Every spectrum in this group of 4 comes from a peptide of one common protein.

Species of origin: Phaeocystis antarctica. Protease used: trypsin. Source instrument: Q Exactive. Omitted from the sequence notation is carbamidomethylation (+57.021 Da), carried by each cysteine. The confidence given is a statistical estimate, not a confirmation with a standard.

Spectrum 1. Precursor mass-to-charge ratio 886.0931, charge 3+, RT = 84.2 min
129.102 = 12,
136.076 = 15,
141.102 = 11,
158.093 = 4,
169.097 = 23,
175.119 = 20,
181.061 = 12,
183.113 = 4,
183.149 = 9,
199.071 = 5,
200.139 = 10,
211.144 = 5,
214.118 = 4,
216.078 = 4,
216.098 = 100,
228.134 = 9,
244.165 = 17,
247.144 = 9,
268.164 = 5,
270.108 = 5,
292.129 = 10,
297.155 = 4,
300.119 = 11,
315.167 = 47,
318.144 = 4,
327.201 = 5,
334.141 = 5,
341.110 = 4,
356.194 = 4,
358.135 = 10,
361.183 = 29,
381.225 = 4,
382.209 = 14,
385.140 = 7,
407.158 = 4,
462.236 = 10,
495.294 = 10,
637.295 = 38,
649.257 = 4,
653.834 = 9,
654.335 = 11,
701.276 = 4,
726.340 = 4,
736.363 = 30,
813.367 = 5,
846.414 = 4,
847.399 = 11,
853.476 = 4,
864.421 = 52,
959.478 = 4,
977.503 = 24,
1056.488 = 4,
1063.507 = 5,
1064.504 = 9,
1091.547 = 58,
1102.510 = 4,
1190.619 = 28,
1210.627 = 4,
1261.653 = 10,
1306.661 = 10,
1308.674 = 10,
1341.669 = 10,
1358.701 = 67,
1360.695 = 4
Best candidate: SQVFSTYQDNQPAVNIQVFEGER
Match probability: 99%
Fragment assignments: 136.076: immonium Y | 141.102: internal PA-CO | 158.093: y1-NH3 | 169.097: internal PA | 175.119: y1 | 199.071: b2-NH3 | 200.139: internal QV-CO | 214.118: internal VN | 216.098: b2 | 228.134: internal QV | 247.144: internal VF | 268.164: internal PAV | 292.129: internal YQ | 297.155: b3-H2O | 315.167: b3 | 327.201: internal VNI | 334.141: internal FEG | 356.194: internal NIQ | 358.135: internal QDN | 361.183: y3 | 382.209: internal PAVN | 407.158: internal YQD | 462.236: b4 | 495.294: internal PAVNI | 637.295: y5 | 736.363: y6 | 846.414: y7-H2O | 847.399: y7-NH3 | 864.421: y7 | 977.503: y8 | 1091.547: y9 | 1190.619: y10 | 1261.653: y11 | 1341.669: y12-NH3 | 1358.701: y12

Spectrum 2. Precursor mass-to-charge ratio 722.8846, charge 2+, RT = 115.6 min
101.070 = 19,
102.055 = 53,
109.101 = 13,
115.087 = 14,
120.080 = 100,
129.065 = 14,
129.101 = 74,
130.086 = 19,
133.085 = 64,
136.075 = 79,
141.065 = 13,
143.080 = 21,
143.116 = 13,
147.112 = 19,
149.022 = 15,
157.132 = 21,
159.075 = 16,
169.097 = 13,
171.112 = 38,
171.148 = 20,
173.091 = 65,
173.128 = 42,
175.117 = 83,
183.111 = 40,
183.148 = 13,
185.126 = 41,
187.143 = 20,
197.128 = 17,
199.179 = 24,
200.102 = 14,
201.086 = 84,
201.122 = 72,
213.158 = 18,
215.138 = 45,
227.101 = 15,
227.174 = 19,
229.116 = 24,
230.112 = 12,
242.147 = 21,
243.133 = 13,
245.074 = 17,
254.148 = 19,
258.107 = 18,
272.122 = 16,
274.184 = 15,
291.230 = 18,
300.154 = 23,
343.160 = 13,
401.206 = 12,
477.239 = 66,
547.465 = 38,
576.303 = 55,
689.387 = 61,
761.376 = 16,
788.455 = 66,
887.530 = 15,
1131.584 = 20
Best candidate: AEIDEVVLVGGSTR
Match probability: 99%
Fragment assignments: 102.055: immonium E | 173.091: a2 | 175.117: y1 | 201.086: b2 | 477.239: y5 | 576.303: y6 | 689.387: y7 | 788.455: y8 | 887.530: y9 | 1131.584: y11

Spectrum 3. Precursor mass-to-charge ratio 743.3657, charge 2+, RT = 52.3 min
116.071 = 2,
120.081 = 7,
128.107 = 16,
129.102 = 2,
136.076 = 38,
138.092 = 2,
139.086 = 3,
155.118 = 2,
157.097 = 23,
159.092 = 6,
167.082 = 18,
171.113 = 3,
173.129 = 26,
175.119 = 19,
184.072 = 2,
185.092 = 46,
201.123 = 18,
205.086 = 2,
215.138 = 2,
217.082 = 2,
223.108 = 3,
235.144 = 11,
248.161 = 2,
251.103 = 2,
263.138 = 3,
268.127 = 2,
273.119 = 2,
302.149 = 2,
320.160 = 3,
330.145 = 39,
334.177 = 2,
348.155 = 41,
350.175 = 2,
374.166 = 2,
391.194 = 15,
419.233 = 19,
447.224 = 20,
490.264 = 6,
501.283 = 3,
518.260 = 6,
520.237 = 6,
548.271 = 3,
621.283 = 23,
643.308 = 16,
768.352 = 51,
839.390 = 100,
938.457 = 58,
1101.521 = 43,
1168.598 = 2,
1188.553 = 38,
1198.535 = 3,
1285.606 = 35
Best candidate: VTPSYVAFTESER
Match probability: 99%
Fragment assignments: 120.081: immonium F | 136.076: immonium Y | 157.097: internal PS-CO | 167.082: internal PS-H2O | 171.113: internal VA | 173.129: a2 | 175.119: y1 | 185.092: internal PS | 201.123: b2 | 217.082: internal ES | 223.108: internal SY-CO | 235.144: internal YV-CO | 251.103: internal SY | 263.138: internal YV | 302.149: internal AFT-H2O | 320.160: internal AFT | 330.145: internal PSY-H2O | 334.177: internal YVA | 348.155: internal PSY | 374.166: y3-NH3 | 391.194: y3 | 447.224: internal PSYV | 518.260: internal PSYVA | 520.237: y4 | 548.271: b5 | 621.283: y5 | 643.308: y11++ | 768.352: y6 | 839.390: y7 | 938.457: y8 | 1101.521: y9 | 1188.553: y10 | 1285.606: y11

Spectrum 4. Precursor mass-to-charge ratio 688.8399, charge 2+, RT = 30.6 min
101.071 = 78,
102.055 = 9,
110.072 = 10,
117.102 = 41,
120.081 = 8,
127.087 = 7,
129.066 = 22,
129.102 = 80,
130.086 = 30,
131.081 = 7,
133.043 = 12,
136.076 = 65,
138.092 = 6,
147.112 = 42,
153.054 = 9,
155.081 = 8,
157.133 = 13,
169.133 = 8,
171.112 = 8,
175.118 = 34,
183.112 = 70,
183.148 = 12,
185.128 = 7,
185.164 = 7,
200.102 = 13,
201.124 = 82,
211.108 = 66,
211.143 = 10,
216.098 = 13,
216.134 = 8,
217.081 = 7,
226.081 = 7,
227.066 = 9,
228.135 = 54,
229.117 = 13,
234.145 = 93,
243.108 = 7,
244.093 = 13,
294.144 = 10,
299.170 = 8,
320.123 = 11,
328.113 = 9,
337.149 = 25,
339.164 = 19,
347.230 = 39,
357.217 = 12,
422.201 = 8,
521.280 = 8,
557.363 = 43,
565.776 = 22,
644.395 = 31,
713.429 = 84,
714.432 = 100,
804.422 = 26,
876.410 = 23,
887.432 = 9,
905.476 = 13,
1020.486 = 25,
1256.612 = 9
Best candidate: EVQDTCSPIISK
Match probability: 99%
Fragment assignments: 101.071: immonium Q | 102.055: a1 | 129.102: y1-H2O | 130.086: y1-NH3 | 133.043: immonium C(cam) | 147.112: y1 | 201.124: a2 | 211.108: b2-H2O | 216.134: y2-H2O | 229.117: b2 | 234.145: y2 | 339.164: b3-H2O | 347.230: y3 | 557.363: y5 | 565.776: y10-H2O++ | 644.395: y6 | 804.422: y7 | 905.476: y8 | 1020.486: y9

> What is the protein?
Uncharacterized protein (PANT1444_LOCUS8548, A0A7S0EII7).

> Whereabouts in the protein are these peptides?
VTPSYVAFTESER (78-90), AEIDEVVLVGGSTR (369-382), SQVFSTYQDNQPAVNIQVFEGER (465-487), EVQDTCSPIISK (640-651).

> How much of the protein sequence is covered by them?
Together they cover 62 out of 678 residues (9%).